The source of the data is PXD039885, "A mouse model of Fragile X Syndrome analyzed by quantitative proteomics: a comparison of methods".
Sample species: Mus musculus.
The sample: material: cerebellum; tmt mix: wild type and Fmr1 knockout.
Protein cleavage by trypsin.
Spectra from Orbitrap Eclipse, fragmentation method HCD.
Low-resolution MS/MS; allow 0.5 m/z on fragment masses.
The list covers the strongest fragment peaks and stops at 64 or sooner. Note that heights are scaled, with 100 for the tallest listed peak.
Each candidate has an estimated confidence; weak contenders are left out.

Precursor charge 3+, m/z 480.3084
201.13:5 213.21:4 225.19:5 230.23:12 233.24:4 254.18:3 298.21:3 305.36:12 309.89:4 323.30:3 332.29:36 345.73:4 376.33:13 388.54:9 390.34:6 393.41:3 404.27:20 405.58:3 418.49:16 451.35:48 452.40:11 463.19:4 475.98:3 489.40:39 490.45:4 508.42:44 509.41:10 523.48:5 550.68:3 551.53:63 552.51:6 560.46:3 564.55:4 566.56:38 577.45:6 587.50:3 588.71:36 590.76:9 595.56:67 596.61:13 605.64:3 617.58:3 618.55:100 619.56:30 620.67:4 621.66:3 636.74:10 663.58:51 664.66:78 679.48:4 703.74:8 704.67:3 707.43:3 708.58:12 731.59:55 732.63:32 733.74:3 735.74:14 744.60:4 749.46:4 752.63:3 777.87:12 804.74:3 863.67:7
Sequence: [+304.2071]-LAELLSGK[+304.2071] - 99%
PTMs: a TMTpro tag on the N-terminus and a TMTpro tag on K8; Calculated monoisotopic mass: 1437.9052 Da; Error: -1.3 ppm; Bonds covered: 7 of 7; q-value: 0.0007; Protein match: Calpain-15 (Capn15, Q9JLG8); Location: 295-302; Protein's organism: Mus musculus; Precursor neutral mass: 1437.903 Da; Order not fixed by the main ion series: none
Labelled peaks:
390.34 a1
418.49 b1
451.35 y1
452.40 y1 isotope
475.98 y6++
489.40 b2
508.42 y2
509.41 y2 isotope
577.45 y3-H2O
595.56 y3
596.61 y3 isotope
618.55 b3
619.56 b3 isotope
708.58 y4
731.59 b4
732.63 b4 isotope